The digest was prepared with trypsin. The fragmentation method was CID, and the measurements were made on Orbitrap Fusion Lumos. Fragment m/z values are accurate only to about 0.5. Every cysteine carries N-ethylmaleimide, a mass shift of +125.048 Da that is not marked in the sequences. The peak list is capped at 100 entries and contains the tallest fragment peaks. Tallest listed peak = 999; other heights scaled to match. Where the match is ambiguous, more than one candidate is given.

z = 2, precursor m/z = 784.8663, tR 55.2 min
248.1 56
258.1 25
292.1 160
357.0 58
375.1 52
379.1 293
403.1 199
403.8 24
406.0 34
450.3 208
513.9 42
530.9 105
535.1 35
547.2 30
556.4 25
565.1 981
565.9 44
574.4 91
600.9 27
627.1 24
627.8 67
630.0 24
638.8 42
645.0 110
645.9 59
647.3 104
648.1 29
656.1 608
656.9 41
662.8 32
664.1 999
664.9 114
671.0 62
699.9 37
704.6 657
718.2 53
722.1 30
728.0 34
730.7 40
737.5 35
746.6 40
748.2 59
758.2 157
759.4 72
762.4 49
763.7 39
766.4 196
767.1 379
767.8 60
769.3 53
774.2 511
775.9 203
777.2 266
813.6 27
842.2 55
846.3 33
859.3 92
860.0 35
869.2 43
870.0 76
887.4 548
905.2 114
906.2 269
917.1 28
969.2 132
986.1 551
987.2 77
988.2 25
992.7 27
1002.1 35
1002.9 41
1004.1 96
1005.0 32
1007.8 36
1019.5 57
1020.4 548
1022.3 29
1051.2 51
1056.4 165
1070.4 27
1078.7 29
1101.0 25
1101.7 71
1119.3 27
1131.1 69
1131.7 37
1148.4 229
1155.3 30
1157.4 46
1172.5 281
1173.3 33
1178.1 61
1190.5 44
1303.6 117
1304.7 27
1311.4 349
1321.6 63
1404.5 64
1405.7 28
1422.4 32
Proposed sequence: EQYQNEIVDAMTK
Probability: 99%
Matched intensity: 51%; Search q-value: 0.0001; Observed mass: 1567.718 Da; Order not fixed by the main ion series: E1-Q2, M11-K13
Annotated peaks:
379.1	y3
565.1	y5
664.1	y6
777.2	y7
906.2	y8
1020.4	y9
1148.4	y10
1311.4	y11
656.1	y11++
258.1	b2
905.2	b7
1119.3	b9
403.1	b3-H2O
530.9	b4-H2O
645.0	b5-H2O
774.2	b6-H2O
1172.5	b10-H2O
1404.5	b12-H2O
647.3	y11-H2O++ or y6-NH3
775.9	precursor-H2O++
645.9	b5-H2O isotope
664.9	y6 isotope